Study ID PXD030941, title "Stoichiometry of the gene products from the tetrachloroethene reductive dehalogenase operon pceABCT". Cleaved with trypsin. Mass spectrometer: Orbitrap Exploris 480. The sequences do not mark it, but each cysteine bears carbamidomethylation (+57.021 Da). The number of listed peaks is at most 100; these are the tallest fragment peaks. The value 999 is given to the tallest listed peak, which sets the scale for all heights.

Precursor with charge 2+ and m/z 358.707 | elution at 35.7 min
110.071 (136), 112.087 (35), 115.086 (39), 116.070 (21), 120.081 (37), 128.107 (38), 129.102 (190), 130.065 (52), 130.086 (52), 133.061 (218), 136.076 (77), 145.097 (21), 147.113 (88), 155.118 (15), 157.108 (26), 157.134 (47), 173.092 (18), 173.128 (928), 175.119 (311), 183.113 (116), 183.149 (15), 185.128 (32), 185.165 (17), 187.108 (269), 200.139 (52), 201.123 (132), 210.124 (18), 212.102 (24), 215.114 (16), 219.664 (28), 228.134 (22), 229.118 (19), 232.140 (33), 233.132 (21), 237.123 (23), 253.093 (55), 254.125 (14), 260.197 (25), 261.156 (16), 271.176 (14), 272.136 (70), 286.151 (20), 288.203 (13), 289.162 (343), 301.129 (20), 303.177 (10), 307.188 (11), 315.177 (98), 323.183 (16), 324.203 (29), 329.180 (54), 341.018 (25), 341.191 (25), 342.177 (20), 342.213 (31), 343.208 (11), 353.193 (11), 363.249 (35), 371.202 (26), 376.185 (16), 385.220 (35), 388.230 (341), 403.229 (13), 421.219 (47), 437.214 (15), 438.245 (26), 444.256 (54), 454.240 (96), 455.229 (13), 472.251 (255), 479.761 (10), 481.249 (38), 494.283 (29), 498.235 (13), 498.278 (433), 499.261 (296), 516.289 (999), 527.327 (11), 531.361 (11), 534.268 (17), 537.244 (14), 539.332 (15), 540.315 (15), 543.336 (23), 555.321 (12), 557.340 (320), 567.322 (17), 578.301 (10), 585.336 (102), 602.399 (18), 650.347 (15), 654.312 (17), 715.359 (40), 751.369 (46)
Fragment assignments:
175.12 y1 +R
232.14 y2 +G
289.16 y3 +G
388.23 y4 +V
516.29 y5 +Q
201.12 b2 +SI
329.18 b3 +Q
157.11 y1-H2O
215.11 y2-NH3
272.14 y3-NH3
371.20 y4-NH3
499.26 y5-NH3
183.11 b2-H2O
173.13 a2
200.14 internal QV-CO
228.13 internal QV
342.18 internal QVGG
112.09 imm(R-NH3)
Best hit: SIQVGGR, very high, 98%
Modifications: none
Intensity explained: 50%
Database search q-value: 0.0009
Stretches of unproven order: S1-I2